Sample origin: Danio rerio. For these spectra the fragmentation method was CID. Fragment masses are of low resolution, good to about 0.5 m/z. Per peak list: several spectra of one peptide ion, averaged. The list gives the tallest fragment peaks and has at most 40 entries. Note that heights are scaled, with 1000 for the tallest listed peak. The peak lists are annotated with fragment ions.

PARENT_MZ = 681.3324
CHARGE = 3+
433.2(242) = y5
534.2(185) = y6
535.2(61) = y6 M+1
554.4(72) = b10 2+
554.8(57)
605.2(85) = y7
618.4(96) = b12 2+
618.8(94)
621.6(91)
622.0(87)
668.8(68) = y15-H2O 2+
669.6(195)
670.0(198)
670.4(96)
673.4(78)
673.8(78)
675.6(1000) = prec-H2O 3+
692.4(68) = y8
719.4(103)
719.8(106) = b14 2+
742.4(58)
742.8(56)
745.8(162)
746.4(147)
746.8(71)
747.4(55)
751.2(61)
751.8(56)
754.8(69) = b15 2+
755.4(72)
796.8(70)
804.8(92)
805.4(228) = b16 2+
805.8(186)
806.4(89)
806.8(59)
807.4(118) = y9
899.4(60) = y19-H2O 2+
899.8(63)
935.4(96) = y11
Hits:
- LLSNLFANYAGADSATGDGGK [90%]
Modified residues: none
Explained intensity: 52%
Bond coverage: 6 of 20